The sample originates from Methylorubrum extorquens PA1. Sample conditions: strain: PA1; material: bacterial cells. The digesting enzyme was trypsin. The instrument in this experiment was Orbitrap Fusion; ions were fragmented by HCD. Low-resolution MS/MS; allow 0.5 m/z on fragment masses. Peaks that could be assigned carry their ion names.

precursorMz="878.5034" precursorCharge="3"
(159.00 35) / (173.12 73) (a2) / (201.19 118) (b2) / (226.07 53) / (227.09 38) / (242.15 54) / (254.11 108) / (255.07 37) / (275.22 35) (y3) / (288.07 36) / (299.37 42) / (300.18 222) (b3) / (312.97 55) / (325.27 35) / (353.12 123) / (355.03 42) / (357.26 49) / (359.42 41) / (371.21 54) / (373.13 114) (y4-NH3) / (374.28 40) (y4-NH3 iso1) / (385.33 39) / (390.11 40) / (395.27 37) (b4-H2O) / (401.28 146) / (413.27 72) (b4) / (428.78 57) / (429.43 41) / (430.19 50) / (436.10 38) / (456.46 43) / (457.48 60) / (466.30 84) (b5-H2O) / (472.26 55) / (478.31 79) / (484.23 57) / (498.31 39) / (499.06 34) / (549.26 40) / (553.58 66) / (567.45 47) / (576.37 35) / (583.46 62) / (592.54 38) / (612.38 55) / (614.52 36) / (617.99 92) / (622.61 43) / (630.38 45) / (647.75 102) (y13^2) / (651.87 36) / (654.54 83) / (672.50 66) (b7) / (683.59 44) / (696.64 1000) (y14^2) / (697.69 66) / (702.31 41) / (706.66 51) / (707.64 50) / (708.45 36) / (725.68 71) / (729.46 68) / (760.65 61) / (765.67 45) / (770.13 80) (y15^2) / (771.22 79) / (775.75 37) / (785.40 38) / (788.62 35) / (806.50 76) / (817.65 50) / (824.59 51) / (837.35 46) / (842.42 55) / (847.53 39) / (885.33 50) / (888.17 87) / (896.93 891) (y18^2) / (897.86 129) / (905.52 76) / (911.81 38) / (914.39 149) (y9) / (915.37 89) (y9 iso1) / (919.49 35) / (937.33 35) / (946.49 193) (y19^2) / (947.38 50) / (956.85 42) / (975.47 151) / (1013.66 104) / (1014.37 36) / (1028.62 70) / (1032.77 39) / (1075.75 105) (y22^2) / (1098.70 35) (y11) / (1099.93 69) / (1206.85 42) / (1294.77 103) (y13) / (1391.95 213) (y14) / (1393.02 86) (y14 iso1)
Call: SIVLASTAVPGVFPPVAIPAEVKDGAK (99%)
PTMs: none; Molecular formula: C122H201N29O35; Calculated monoisotopic mass: 2632.4840 Da; Precursor error: +1.7 ppm; Bond coverage: 13 of 26; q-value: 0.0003; Neutral mass: 2632.488 Da; Stretches of unproven order: S1-I2, S6-T7, P10-V12, P15-V16, A17-I18, P19-D24, G25-K27